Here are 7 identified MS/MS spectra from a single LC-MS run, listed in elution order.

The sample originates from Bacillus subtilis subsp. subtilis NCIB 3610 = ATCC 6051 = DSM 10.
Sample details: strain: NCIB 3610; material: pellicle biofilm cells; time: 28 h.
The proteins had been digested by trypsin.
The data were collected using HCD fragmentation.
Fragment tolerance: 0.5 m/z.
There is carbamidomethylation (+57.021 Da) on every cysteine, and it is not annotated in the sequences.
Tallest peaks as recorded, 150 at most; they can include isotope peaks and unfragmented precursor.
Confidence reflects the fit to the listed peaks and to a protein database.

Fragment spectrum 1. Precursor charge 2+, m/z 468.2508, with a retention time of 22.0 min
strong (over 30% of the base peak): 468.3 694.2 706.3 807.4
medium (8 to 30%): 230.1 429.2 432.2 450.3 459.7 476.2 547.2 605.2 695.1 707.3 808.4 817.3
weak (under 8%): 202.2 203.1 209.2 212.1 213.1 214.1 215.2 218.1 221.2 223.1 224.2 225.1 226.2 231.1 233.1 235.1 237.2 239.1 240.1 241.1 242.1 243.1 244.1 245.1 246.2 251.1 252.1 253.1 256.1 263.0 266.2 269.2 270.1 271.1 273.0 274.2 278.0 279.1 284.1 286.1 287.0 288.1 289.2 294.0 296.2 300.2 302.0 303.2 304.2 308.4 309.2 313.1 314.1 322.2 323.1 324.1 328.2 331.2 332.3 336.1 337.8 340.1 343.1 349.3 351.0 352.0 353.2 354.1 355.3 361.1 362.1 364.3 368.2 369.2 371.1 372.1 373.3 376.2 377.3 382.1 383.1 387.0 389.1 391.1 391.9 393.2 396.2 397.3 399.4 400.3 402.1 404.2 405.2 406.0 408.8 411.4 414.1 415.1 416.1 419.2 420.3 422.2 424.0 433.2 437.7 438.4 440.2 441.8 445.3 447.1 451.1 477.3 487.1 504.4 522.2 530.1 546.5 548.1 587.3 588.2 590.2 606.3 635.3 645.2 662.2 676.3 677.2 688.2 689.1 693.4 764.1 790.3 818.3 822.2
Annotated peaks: y2 +AR (246.2), y3 +G (303.2), y4 +E (432.2), y5 +D (547.2), y6 +F (694.2), y7 +L (807.4), b2 +KL (242.1), b2-H2O (224.2), b2-NH3 (225.1), prec-H2O²⁺ (459.7), y4 13C (433.2), y5 13C (548.1), y6 13C (695.1), y7 13C (808.4)
Match: KLFDEGAR [99%]

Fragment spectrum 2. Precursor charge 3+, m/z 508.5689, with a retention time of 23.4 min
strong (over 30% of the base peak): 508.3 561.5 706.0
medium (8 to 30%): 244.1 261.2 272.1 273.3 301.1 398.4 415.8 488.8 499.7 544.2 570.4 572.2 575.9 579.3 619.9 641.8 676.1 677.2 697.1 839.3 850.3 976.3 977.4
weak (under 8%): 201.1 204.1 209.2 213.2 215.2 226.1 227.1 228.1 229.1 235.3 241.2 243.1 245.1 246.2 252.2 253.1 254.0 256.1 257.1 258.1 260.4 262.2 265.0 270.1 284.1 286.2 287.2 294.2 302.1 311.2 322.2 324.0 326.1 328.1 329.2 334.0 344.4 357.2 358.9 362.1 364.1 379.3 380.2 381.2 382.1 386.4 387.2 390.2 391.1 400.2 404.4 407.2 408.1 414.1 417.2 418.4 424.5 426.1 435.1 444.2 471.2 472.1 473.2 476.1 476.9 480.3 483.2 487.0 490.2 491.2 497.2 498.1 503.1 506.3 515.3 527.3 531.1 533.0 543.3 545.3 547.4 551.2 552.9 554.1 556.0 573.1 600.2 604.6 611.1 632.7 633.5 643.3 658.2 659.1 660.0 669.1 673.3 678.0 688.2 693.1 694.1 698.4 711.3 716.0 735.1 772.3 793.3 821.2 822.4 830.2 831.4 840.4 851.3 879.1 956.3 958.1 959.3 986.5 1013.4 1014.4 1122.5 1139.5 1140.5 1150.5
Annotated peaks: y2 +NK (261.2), y3 +H (398.4), y5 +DY (676.1), y6 +Y (839.3), y7 +H (976.3), y7²⁺ (488.8), y8 +Y (1139.5), y8²⁺ (570.4), y9²⁺ +V (619.9), y10²⁺ +D (677.2), y11²⁺ +G (706.0), b3 +LGD (286.2), b10²⁺ (632.7), y2-NH3 (244.1), y4-NH3 (544.2), y4 or y8-H2O²⁺ (561.5), y4-NH3 13C (545.3), y6 13C (840.4), y7 13C (977.4), y8 13C (1140.5)
Match: LGDVYHYDYHNK [99%]

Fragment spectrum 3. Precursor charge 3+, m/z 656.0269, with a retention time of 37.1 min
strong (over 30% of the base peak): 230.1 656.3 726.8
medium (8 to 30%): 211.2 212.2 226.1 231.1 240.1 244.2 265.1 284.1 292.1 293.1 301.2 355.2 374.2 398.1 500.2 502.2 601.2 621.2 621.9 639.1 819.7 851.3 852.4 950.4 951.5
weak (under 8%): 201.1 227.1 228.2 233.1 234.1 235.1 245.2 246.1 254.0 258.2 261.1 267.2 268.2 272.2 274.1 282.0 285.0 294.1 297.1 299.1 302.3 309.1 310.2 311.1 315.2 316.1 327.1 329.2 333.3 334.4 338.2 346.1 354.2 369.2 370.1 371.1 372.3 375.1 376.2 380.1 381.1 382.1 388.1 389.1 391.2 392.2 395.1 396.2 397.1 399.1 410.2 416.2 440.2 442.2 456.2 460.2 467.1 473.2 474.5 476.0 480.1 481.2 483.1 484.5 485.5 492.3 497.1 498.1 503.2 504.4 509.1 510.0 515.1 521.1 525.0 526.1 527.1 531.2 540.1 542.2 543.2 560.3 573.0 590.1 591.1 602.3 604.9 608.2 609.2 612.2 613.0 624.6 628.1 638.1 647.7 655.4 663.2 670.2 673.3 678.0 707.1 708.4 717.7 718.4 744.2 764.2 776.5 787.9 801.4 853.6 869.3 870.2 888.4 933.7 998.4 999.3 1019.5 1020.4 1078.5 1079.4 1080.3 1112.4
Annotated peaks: y2 +PK (244.2), y3 +Q (372.3), y4 +K (500.2), y7 +STY (851.3), y8 +V (950.4), y9 +Q (1078.5), y10²⁺ +Y (621.2), y12²⁺ +PI (726.8), y14²⁺ +SV (819.7), b3 +TGA (230.1), b4 +V (329.2), b5 +S (416.2), b6 +V (515.1), b9 +PIY (888.4), y2-H2O (226.1), y3-NH3 (355.2), b5-H2O (398.1), a4 (301.2), b5-H2O 13C (399.1), y7 13C (852.4), y9 13C (1079.4)
Match: TGAVSVPIYQVSTYKQPK [99%]

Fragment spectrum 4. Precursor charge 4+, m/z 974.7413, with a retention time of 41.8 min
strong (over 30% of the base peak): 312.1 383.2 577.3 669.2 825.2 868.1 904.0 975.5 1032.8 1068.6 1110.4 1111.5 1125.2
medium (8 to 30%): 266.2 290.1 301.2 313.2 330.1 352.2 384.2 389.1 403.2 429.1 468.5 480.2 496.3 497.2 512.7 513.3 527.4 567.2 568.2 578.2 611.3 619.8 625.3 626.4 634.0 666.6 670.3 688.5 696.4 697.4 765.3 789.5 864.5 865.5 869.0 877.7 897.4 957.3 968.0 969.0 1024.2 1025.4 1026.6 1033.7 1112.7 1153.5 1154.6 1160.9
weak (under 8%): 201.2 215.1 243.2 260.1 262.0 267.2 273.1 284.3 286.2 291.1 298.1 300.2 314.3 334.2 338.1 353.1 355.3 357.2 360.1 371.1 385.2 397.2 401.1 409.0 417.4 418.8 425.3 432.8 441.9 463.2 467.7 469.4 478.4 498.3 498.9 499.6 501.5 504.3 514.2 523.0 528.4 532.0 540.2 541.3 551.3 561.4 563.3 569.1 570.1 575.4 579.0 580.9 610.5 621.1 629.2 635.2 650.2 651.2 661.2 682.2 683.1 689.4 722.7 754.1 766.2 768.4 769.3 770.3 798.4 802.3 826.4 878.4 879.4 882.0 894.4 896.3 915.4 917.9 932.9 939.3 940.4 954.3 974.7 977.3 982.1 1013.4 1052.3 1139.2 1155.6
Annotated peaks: y2 +YR (338.1), y5 +PAY (669.2), y6 +E (798.4), y8 +SQ (1013.4), y9 +P (1110.4), y10²⁺ +K (619.8), y11²⁺ +H (688.5), y14²⁺ +PVY (868.1), y16²⁺ +EA (968.0), y17²⁺ +E (1032.8), y23³⁺ (877.7), b2 +LT (215.1), b3 +H (352.2), b4 +K (480.2), b7 +GEV (765.3), b7²⁺ (383.2), b8 +V (864.5), b9²⁺ +C (512.7), b10 +E (1153.5), b10²⁺ (577.3), b11²⁺ +L (634.0), b14²⁺ +PVD (789.5), b15²⁺ +A (825.2), y5 13C (670.3), b7 13C (766.2), b8 13C (865.5), b10 13C (1154.6)
Match: LTHKGEVVCELPVDALAEEAPVYHKPSQEPAYYR [99%]

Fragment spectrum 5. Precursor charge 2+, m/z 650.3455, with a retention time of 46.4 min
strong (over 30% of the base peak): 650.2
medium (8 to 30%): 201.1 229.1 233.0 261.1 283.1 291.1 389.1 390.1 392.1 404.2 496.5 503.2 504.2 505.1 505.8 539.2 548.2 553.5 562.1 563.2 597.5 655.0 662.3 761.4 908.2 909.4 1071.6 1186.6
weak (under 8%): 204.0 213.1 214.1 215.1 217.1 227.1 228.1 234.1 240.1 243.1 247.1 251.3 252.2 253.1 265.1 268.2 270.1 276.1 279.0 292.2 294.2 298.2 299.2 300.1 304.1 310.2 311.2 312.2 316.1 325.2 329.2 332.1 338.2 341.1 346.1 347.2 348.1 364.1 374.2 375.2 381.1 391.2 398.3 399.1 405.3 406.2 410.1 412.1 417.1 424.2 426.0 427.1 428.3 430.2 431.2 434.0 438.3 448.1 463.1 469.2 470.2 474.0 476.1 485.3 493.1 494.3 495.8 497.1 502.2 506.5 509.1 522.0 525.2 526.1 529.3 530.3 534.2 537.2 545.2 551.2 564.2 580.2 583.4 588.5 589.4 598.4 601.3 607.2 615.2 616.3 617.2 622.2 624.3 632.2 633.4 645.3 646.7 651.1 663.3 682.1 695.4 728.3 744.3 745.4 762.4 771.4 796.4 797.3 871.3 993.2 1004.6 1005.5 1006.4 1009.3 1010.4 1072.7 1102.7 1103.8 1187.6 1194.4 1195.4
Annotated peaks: y3 +SLK (347.2), y4 +E (476.1), y5 +S (563.2), y6 +V (662.3), y7 +V (761.4), y8 +F (908.2), y9 +Y (1071.6), y10 +D (1186.6), b2 +ID (229.1), b3 +Y (392.1), b4 +F (539.2), a2 (201.1), a3 (364.1), y5 13C (564.2), y6 13C (663.3), y7 13C (762.4), y8 13C (909.4), y9 13C (1072.7), y10 13C (1187.6)
Match: IDYFVVSESLK [99%]

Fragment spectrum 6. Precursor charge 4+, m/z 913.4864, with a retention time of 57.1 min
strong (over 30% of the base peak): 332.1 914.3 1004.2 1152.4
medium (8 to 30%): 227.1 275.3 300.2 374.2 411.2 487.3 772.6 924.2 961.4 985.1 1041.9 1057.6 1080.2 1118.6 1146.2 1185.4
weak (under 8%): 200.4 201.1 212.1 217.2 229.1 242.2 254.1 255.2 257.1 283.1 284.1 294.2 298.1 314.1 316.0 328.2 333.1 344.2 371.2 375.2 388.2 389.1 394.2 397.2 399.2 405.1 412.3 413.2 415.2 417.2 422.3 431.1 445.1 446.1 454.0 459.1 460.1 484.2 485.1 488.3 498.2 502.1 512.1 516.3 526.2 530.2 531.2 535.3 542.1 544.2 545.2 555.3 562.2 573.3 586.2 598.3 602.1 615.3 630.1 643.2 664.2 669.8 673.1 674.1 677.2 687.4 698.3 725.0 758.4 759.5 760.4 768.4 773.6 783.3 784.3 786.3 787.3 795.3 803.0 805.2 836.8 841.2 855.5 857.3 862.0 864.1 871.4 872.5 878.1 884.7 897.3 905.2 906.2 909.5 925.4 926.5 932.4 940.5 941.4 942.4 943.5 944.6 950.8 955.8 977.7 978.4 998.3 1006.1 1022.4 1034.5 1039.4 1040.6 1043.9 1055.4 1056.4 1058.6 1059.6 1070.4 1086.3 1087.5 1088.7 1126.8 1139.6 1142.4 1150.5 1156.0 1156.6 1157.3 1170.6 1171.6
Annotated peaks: y2 +KK (275.3), y3 +L (388.2), y4 +V (487.3), y7 +ATV (758.4), y10 +DAL (1057.6), y14²⁺ (772.6), b3 +VVT (300.2), b4 +D (415.2), b5 +D (530.2), y4 13C (488.3), b5 13C (531.2), y7 13C (759.5), y10 13C (1058.6)
Match: VVTDDIGASYYRPEMPNAKPEFIDALATVVLKK [98%]

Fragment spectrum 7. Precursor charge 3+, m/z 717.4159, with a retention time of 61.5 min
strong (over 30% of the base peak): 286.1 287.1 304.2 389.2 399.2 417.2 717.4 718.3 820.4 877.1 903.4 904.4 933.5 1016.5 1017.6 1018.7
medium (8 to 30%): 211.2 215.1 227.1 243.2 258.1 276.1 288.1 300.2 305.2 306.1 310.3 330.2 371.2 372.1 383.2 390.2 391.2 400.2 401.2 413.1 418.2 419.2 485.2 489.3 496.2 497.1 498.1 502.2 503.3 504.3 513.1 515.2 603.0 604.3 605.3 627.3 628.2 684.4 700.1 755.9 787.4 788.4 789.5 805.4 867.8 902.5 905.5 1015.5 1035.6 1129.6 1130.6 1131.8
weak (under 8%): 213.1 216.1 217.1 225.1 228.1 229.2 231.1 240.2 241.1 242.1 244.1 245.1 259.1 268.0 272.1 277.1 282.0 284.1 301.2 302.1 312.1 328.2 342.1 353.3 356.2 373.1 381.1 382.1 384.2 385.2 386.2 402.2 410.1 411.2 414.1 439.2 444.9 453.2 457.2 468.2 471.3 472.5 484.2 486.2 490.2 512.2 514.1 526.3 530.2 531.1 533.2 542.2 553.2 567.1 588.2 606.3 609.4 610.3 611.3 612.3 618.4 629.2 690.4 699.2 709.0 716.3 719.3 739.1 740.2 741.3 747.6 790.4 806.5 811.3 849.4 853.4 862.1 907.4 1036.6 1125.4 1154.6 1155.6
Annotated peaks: y4 (489.3), y10 (1154.6), y11²⁺ +V (627.3), y15²⁺ (820.4), y17²⁺ +LI (933.5), b3 +DAV (286.1), b4 +L (399.2), a3 (258.1), y10 13C (1155.6)
Match: DAVLIGSQIVSSLQHIVSRK [90%]